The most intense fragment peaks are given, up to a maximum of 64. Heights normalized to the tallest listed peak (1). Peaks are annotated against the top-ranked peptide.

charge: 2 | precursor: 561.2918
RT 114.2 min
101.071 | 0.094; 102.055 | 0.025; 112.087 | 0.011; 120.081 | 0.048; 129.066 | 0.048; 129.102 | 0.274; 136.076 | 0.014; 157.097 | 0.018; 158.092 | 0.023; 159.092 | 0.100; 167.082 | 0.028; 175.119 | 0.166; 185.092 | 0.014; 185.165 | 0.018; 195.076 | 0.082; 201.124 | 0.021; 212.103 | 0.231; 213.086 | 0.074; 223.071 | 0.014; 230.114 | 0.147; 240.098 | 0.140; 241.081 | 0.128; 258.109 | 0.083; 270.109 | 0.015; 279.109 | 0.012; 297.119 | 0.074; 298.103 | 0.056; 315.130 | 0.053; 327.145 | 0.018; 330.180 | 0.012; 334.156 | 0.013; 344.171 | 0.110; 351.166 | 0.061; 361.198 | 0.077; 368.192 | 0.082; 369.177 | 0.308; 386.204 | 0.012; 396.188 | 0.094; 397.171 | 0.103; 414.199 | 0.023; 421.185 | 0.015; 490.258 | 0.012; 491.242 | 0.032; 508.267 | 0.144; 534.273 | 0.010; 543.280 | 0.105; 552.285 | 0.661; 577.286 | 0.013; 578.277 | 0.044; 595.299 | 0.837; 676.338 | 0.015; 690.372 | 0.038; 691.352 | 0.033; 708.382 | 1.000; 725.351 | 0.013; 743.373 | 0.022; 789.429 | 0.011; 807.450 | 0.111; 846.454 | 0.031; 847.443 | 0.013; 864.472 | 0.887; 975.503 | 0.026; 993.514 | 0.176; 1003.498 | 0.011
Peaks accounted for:
ion	m/z
a1	101.071
immonium E	102.055
immonium R-NH3	112.087
immonium F	120.081
internal GV-CO	129.102
internal GV	157.097
y1-NH3	158.092
immonium W	159.092
y1	175.119
internal IS	201.124
a2	230.114
b2-H2O	240.098
b2-NH3	241.081
b2	258.109
b3-H2O	297.119
b3-NH3	298.103
b3	315.130
internal FW	334.156
y2-NH3	344.171
y2	361.198
a4	386.204
b4-H2O	396.188
b4-NH3	397.171
b4	414.199
internal SFW	421.185
y3-H2O	490.258
y3-NH3	491.242
y3	508.267
internal ISFW	534.273
precursor-H2O²⁺	552.285
y4-H2O	577.286
y4-NH3	578.277
y4	595.299
y5-H2O	690.372
y5-NH3	691.352
y5	708.382
b7-H2O	743.373
y6	807.450
y7-H2O	846.454
y7-NH3	847.443
y7	864.472
y8-H2O	975.503
y8	993.514
Peptide matches:
#1 QEGVISFWR - 99%
Calculated monoisotopic mass: 1120.5665 Da | Mass error: +2.2 ppm | Bonds covered: 8 of 8 | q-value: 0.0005 | Protein's organism: Saccharomyces cerevisiae | Termini: one end was not made by the enzyme

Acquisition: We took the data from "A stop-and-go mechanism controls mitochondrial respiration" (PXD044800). The sample is from Saccharomyces cerevisiae. Sample details: material: mitochondria. Enzymatic digestion was performed using trypsin. What were the spectra measured on? Orbitrap Exploris 480.